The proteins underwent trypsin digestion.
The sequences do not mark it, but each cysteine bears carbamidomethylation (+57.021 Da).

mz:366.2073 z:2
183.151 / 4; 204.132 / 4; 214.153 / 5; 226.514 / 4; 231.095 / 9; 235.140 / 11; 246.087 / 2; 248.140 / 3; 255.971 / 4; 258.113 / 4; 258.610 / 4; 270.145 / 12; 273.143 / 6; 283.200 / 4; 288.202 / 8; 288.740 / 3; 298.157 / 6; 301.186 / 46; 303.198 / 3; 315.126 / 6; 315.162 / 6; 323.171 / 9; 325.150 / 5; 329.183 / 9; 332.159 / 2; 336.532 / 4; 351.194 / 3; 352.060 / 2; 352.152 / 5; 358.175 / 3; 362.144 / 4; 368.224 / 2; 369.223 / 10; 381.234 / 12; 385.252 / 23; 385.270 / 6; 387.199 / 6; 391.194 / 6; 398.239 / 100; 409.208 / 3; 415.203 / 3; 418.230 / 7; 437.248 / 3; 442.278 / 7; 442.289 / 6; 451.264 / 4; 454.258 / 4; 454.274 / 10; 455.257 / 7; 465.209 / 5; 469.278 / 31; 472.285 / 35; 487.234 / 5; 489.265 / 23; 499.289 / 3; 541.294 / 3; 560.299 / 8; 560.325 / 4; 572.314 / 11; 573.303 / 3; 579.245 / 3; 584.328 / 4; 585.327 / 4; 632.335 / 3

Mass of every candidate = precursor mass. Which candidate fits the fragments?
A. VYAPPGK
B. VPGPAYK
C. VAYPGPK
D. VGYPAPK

VYAPPGK, option A. Compare the matched b and y ions: 6 for A, 1 for B, 3 for C and 1 for D.

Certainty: 98%
Fragment matches:
y2	204.132
y5 2+	235.140
y3	301.186
int. APPG	323.171
int. YAP	332.159
y4	398.239
y5	469.278
y6	632.335